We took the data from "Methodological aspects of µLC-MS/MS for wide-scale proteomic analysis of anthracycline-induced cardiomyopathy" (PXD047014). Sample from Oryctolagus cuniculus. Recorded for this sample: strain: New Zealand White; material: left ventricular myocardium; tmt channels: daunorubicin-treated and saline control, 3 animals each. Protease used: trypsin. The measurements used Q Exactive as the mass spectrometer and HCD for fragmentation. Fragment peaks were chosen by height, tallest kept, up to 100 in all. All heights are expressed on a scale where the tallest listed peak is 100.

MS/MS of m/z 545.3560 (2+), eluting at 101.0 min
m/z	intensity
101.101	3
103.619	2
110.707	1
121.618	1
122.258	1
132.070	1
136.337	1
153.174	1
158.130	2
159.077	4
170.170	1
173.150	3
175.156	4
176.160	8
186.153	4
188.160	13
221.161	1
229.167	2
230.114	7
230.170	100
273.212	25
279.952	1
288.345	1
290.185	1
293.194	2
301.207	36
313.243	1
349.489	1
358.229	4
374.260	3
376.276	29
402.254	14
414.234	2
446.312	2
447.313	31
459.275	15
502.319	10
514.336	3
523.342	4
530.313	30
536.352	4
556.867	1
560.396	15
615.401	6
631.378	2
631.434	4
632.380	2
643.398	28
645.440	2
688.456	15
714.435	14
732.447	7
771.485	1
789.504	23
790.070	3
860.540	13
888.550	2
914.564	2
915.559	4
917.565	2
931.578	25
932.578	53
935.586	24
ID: (tmt)-ATGALAK(tmt) (0.99)
PTMs: a TMT 6/10/11-plex tag on the N-terminus and a TMT 6/10/11-plex tag on K7
Formula: C43[13C]8H90N10[15N]2O13
Precursor mass error: +1.4 ppm
Explained intensity: 66%
Bonds covered: 6 of 6
Neutral mass: 1088.697 Da
Interpreted peaks: 159.08 = int TG, 230.11 = int TGA, 230.17 = cleaved tag, 273.21 = a1, 301.21 = b1, 374.26 = a2, 376.28 = y1, 402.25 = b2, 447.31 = y2, 459.28 = b3, 502.32 = a4, 530.31 = b4, 536.35 = p-H2O++, 560.40 = y3, 615.40 = a5, 631.43 = y4, 643.40 = b5, 688.46 = y5, 714.44 = b6, 771.49 = y6-H2O, 789.50 = y6